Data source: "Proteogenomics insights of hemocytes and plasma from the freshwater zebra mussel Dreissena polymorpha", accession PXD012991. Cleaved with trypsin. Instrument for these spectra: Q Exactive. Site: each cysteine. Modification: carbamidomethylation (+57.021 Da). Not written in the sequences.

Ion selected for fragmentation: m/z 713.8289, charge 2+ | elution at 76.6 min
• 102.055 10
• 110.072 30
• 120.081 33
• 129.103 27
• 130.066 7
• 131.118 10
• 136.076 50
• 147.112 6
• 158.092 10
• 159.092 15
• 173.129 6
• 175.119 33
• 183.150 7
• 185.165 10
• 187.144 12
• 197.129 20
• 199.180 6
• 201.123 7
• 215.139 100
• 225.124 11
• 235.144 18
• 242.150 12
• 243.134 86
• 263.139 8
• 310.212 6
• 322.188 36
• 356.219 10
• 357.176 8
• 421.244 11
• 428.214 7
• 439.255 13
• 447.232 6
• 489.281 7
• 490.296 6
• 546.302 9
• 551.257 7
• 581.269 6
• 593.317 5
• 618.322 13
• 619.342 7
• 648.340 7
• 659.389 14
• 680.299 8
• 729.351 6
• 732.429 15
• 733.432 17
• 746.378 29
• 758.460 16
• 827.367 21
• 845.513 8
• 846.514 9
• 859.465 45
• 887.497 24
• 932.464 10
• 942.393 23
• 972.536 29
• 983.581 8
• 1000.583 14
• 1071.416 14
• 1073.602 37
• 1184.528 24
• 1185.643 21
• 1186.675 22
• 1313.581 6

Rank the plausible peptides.
IELEDFENDFR
ID confidence: secure, 99%

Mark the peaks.
- y1, 175.119
- y2, 322.188
- y4, 551.257
- y5, 680.299
- y6, 827.367
- y7, 942.393
- y9, 1184.528
- y10, 1313.581
- b2, 243.134
- b3, 356.219
- y1-NH3, 158.092
- b2-H2O, 225.124
- b6-H2O, 729.351
- a2, 215.139
- imm(E), 102.055
- imm(F), 120.081

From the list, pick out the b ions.
b2 and b3.

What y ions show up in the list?
y1, y2, y4, y5, y6, y7, y9 and y10.

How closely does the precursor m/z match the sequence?
Since the calculated m/z is 713.8279, the error works out to +1.4 ppm.

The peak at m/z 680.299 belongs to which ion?
m/z 680.299 is assigned as y5, that is, the last 5 residues (ENDFR), charge 1+.